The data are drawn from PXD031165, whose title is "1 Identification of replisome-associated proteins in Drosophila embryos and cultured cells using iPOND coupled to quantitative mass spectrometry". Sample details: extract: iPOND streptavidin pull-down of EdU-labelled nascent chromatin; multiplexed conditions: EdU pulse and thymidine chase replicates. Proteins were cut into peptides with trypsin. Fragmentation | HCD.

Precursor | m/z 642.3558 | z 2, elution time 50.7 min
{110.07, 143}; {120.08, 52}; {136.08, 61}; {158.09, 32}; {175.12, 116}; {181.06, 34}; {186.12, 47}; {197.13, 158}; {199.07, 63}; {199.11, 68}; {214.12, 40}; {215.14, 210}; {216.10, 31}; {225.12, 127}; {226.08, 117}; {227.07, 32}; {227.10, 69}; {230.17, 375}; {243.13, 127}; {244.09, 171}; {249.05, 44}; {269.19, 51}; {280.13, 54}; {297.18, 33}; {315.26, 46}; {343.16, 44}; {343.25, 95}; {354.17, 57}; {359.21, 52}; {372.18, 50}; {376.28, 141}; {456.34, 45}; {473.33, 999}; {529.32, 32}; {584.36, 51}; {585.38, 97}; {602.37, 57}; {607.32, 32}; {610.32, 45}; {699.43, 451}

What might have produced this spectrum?
ELENVPEPK(tmt) (0.99)

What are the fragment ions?
y1 = 376.28; y2 = 473.33; y3 = 602.37; y4 = 699.43; b2 = 243.13; b3 = 372.18; y3-H2O = 584.36; b2-H2O = 225.12; b3-H2O = 354.17; a2 = 215.14; internal NV-CO = 186.12; internal VP = 197.13; internal PE-CO = 199.11; internal NV = 214.12; internal EN-CO = 216.10; internal EN-H2O = 226.08; internal PE = 227.10; internal EN = 244.09; internal ENV = 343.16; whole tag = 230.17

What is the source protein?
Uncharacterized protein, isoform A (Dmel\CG9018, Q9W039), residues 47 to 55; number of other genes with the same peptide: 1.